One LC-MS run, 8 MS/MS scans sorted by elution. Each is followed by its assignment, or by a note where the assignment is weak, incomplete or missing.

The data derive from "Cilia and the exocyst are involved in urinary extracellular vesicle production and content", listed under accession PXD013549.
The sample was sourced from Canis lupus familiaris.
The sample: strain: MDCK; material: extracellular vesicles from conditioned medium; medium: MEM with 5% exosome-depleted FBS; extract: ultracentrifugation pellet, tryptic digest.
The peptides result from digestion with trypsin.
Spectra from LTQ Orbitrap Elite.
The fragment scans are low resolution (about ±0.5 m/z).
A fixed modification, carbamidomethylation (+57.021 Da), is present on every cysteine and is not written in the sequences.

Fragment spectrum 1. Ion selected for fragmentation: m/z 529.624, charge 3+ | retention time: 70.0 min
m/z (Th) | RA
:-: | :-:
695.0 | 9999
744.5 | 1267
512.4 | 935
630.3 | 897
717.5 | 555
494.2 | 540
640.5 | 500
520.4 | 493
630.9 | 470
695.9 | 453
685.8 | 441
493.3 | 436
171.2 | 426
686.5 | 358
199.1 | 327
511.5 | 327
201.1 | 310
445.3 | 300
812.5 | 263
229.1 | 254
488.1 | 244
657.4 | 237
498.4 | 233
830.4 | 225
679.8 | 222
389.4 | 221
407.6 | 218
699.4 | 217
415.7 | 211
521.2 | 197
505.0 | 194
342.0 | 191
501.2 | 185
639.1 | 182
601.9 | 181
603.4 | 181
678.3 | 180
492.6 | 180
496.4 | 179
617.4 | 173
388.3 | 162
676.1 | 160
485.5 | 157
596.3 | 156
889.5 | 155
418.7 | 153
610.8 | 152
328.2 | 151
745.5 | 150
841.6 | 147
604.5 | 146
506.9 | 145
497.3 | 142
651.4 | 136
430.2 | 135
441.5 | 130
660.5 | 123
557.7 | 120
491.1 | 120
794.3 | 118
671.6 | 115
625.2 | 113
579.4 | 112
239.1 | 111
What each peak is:
m/z 630.3: y11^2+
m/z 695.0: y12^2+ +E
m/z 744.5: y13^2+ +V
m/z 199.1: b2 +VV
m/z 498.4: b5 +EGL
m/z 520.4: b10^2+
m/z 830.4: y7-18
m/z 171.2: a2
Top hit: VVEGLQIGNECLKK (90%)

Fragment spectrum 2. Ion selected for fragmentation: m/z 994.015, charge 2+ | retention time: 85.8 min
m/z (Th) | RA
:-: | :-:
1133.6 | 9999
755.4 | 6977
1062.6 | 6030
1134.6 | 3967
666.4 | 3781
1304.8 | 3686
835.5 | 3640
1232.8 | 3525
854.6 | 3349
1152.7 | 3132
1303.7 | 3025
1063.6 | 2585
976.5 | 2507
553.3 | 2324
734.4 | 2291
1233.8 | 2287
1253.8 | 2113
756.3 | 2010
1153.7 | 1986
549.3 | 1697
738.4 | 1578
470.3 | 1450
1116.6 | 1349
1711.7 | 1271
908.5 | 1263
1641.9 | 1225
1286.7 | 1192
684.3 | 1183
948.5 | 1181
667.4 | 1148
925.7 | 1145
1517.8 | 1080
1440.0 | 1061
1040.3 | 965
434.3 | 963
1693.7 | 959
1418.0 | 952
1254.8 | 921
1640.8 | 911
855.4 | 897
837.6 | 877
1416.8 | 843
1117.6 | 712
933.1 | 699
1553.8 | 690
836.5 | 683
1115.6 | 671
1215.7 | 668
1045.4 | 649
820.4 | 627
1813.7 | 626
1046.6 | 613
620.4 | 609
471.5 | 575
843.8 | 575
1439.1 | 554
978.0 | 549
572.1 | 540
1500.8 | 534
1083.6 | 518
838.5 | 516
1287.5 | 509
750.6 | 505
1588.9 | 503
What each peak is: none made
Top hit: no peptide assigned

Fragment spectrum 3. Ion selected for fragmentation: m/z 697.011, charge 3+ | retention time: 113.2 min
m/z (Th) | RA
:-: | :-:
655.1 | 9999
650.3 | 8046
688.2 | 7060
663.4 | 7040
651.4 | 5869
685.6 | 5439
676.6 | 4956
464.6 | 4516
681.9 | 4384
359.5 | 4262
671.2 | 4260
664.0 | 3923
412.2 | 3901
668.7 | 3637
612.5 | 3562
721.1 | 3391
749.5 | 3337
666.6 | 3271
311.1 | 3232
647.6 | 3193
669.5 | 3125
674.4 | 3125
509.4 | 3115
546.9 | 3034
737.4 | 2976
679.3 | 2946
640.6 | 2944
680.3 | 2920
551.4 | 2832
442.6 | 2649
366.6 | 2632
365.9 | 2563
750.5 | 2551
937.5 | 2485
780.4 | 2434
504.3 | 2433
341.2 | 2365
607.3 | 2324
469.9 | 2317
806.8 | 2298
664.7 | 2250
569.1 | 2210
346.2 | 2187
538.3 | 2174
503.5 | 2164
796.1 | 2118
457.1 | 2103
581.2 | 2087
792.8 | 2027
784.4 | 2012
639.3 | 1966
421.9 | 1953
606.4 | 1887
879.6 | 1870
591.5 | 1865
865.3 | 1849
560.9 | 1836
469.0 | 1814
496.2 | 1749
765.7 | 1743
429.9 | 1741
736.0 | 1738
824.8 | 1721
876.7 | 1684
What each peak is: none made
Top hit: unknown

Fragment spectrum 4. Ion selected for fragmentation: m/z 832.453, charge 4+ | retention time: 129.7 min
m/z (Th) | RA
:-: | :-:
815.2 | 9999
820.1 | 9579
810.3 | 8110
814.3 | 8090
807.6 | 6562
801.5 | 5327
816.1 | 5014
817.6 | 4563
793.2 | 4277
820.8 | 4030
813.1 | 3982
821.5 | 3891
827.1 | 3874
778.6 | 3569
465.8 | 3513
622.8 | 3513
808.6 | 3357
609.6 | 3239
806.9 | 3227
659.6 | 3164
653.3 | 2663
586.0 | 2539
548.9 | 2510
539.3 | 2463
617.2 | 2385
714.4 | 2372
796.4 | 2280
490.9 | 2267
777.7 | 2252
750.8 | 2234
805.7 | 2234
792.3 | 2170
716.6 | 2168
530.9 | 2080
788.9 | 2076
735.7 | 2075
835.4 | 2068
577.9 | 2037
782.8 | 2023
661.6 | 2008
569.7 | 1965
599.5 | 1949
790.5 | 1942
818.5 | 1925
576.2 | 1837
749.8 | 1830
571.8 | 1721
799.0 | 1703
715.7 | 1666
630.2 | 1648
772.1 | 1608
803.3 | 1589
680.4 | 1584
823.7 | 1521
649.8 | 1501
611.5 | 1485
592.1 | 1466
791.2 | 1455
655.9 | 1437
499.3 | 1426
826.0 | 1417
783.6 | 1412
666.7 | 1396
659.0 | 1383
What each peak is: none made
Top hit: unassigned

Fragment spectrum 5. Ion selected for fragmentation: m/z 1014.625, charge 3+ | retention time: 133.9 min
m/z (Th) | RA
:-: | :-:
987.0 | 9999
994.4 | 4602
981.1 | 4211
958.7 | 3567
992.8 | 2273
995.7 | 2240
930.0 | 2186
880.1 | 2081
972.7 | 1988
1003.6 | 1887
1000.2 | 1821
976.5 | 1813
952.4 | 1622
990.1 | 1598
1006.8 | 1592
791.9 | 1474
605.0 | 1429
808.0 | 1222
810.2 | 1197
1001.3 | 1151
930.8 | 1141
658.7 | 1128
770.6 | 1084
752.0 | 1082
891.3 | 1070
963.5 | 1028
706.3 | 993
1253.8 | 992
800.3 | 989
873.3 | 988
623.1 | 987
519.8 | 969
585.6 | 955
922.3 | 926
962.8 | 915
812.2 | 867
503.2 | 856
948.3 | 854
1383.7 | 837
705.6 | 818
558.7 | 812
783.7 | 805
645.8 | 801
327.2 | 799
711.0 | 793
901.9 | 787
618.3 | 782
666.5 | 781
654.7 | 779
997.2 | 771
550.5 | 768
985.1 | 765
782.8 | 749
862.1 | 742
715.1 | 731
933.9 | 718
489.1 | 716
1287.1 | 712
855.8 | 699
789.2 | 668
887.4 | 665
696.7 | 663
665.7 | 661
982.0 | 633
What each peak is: none made
Top hit: no reliable match

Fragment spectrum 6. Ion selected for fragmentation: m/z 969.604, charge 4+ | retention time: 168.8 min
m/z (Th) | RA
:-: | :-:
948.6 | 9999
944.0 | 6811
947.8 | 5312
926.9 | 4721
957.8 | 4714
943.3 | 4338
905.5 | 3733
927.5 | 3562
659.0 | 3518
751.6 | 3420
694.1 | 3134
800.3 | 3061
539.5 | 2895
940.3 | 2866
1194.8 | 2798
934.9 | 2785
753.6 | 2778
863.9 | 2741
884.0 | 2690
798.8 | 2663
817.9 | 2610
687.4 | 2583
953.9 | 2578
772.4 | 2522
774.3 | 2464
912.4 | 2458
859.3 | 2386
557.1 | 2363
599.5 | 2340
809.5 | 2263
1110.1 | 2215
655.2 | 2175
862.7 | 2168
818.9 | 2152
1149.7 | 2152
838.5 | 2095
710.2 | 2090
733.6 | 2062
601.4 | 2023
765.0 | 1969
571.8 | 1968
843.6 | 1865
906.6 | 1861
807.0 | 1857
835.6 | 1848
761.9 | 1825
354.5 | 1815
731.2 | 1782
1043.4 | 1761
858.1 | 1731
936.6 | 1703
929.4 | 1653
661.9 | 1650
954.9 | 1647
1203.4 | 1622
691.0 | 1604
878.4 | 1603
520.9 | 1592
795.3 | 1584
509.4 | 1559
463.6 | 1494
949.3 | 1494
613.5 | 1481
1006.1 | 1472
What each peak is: none made
Top hit: no reliable match

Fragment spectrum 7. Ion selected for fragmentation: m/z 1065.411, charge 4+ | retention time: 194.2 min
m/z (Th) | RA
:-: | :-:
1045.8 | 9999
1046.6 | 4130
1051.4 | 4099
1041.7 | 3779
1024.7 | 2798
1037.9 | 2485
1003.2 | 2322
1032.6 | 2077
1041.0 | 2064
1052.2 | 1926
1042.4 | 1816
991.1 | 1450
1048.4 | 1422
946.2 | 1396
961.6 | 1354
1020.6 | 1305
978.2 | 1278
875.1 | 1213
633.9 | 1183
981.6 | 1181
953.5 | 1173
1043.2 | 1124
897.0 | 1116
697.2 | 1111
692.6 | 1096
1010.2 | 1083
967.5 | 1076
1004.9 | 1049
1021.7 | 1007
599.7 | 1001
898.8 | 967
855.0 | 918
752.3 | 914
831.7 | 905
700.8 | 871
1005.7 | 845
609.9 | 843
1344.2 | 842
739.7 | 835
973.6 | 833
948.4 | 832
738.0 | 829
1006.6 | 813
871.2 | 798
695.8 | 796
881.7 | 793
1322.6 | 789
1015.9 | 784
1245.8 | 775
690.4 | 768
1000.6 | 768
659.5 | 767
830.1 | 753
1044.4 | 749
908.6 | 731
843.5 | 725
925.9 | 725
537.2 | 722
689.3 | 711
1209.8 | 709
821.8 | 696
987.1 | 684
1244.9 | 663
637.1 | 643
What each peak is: none made
Top hit: none found

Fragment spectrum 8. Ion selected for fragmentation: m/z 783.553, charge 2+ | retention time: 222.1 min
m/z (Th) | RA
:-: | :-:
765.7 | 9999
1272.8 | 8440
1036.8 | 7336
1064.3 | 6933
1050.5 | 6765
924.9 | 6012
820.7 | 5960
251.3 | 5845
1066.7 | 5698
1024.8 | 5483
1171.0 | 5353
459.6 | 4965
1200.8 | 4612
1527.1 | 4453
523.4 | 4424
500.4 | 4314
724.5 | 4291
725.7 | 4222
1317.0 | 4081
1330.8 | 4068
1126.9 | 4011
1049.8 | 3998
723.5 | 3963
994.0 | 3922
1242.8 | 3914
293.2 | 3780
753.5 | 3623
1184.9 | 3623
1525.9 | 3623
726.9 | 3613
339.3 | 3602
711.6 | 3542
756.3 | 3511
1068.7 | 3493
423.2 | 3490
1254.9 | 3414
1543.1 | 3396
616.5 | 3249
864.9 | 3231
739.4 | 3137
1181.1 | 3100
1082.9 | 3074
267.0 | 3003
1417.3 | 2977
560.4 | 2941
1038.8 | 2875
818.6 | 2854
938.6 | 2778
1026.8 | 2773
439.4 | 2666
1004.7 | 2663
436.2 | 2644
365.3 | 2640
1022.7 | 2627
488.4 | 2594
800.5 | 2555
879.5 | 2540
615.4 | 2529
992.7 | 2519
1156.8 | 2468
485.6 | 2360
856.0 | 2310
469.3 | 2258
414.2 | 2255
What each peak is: none made
Top hit: no confident match